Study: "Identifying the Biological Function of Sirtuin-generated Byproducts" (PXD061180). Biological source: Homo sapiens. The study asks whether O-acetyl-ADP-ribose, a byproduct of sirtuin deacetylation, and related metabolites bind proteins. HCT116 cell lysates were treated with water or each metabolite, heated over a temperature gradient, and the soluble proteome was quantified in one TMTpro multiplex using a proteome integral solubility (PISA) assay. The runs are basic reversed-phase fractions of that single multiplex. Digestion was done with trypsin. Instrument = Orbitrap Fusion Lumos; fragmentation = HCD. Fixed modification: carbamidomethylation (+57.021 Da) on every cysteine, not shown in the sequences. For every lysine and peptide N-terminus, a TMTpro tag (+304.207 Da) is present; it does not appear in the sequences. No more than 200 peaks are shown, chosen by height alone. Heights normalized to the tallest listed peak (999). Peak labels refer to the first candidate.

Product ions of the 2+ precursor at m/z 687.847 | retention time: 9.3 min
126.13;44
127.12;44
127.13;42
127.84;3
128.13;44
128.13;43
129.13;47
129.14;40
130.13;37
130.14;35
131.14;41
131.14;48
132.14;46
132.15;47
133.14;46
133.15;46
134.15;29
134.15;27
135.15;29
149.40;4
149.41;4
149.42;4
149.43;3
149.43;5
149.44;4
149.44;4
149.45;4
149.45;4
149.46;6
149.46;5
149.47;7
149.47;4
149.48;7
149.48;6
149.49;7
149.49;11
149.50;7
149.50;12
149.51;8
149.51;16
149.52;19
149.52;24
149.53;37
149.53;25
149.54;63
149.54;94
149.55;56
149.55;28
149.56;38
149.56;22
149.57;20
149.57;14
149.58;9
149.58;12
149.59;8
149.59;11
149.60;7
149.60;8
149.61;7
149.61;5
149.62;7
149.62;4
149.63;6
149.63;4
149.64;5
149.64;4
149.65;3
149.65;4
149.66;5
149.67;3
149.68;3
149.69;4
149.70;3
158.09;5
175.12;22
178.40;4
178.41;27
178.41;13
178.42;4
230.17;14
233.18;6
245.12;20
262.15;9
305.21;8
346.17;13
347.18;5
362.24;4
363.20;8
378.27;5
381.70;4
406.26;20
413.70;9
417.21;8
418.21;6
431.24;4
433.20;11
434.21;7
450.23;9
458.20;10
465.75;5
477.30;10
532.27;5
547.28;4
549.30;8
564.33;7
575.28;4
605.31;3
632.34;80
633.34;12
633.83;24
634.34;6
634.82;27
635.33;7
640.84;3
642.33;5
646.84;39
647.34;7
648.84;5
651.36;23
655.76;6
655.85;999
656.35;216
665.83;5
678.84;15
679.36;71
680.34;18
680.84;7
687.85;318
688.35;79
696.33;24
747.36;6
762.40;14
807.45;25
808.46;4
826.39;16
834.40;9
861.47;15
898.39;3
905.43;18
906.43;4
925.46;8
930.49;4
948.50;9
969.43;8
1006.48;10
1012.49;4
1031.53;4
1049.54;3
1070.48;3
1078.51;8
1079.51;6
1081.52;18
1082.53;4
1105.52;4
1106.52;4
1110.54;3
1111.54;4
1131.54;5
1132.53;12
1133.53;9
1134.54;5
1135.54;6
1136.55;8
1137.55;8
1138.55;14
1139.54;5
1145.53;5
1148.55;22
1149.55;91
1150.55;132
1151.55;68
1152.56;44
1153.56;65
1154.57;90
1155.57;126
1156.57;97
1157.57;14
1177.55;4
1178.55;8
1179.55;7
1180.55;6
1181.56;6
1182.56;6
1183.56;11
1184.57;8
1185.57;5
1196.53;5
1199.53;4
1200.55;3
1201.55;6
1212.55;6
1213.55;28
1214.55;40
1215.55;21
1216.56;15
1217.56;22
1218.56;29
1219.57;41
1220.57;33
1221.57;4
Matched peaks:
175.12: y1
262.15: y2
363.20: y3
450.23: y4
549.30: y5
696.33: y6
898.39: y8
969.43: y9
406.26: b1
477.30: b2
564.33: b3
679.36: b4
826.39: b5
925.46: b6
1012.49: b7
158.09: y1-NH3
245.12: y2-NH3
346.17: y3-NH3
433.20: y4-NH3
532.27: y5-NH3
632.34: y6-CH4SO
747.36: y7-CH4SO
834.40: y8-CH4SO
905.43: y9-CH4SO
762.40: b5-CH4SO
861.47: b6-CH4SO
948.50: b7-CH4SO
1049.54: b8-CH4SO
1182.56: b9-H2O
378.27: a1
651.36: a4
655.85: precursor-CH4SO^2
678.84: precursor-H2O^2
687.85: precursor^2
305.21: cleaved tag
126.13: reporter
127.12: reporter
127.13: reporter
128.13: reporter
128.13: reporter
129.13: reporter
129.14: reporter
130.13: reporter
130.14: reporter
131.14: reporter
131.14: reporter
132.14: reporter
132.15: reporter
133.14: reporter
133.15: reporter
134.15: reporter
134.15: reporter
135.15: reporter
347.18: y3-NH3 isotope
633.34: y6-CH4SO isotope
634.34: y6-CH4SO 2nd isotope
656.35: precursor-CH4SO^2 isotope
688.35: precursor^2 isotope
906.43: y9-CH4SO isotope
Peptide call: TASDM[Oxidation]VSTSR (90%)
PTMs: oxidation on M5 | Elemental formula: C48[13C]7H96N14[15N]2O22S | Monoisotopic mass: 1373.6781 Da | Share of listed intensity explained: 56% | Cleavages seen: 9 of 9 | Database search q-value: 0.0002 | Protein: 26S proteasome non-ATPase regulatory subunit 12 (PSMD12, O00232)